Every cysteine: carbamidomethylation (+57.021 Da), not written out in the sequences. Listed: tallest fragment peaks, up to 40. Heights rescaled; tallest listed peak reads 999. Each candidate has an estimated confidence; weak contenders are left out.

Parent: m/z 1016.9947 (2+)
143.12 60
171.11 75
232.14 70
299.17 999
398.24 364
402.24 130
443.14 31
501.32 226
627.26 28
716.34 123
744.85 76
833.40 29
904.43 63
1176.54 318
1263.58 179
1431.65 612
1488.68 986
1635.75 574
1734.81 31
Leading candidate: GIQVFGPASGSQACGDVGLGR
Assignment confidence: 0.99
Modifications: only the fixed ones | Molecular formula: C85H137N27O29S | Monoisotopic mass: 2031.9796 Da | Mass error: -2.3 ppm | Share of listed intensity explained: 99% | Bonds covered: 12 of 20 | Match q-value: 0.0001 | From protein: Coenzyme A biosynthesis bifunctional protein CoaBC (dfp, Q88C96) | Species: Pseudomonas putida | Neutral mass: 2031.975 Da | Order not shown by the fragments: G1-I2, P7-A8, G10-Q12, C14-D16, G18-L19, G20-R21
Matched peaks: 143.12 = a2; 171.11 = b2; 232.14 = y2; 299.17 = b3; 398.24 = b4; 402.24 = y4; 501.32 = y5; 716.34 = y15²⁺; 744.85 = y16²⁺; 833.40 = y8; 904.43 = y9; 1176.54 = y12; 1263.58 = y13; 1431.65 = y15; 1488.68 = y16; 1635.75 = y17; 1734.81 = y18

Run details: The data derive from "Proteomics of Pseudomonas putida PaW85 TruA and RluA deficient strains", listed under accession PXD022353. The specimen is from Pseudomonas putida KT2440. Conditions of this sample: strain: PaW85 (KT2440 isogenic); material: whole cells; genotype: truA deletion; medium: M9 glucose + casamino acids; time: mid-log phase. Digestion of the proteins employed trypsin. The data come from LTQ Orbitrap XL.